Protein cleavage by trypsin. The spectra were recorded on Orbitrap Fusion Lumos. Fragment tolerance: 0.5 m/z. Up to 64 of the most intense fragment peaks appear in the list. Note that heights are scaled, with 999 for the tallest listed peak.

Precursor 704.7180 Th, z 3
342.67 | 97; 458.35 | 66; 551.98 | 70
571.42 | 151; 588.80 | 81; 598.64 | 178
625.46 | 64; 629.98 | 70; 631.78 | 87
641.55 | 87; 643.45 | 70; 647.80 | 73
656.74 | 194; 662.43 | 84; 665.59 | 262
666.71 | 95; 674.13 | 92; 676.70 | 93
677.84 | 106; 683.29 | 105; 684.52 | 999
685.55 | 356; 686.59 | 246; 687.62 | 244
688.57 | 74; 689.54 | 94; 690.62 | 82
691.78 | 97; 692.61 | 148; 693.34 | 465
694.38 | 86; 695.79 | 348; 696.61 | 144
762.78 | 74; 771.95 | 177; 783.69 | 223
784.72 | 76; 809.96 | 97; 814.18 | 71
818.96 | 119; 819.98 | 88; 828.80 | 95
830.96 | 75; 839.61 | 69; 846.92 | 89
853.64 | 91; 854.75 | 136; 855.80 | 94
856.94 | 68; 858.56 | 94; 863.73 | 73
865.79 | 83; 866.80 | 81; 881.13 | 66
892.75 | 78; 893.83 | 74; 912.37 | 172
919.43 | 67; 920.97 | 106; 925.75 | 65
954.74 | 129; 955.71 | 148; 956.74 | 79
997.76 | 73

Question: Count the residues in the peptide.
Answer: 20 residues in total.

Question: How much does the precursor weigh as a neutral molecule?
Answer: 2111.132 Da, which is the difference m/z − 1.00728 multiplied by 3.

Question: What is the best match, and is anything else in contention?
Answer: GDVGELKPTLM[Oxidation]TAVPAILDR
Posterior probability: 0.99
Next best: none

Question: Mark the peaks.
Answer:
- y6+, 684.52
- y6+ iso1, 685.55
- b13++, 665.59
- y7+, 783.69
- b18++ or y17-H2O++, 912.37
- b6+, 571.42
- y9+, 955.71
- y8+, 854.75
- y9+ iso1, 956.74
- y16++, 892.75
- y7+ iso1, 784.72
- b12++, 629.98
- y10++, 551.98
- b5+, 458.35

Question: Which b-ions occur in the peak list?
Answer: b5, b6, b12 and b13.

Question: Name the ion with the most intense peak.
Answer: The ion y6+ gives the peak at m/z 684.52; it corresponds to the last 6 residues (PAILDR), charge 1+.

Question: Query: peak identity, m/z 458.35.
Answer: m/z 458.35 represents b5+, namely the first 5 residues (GDVGE), charge 1+.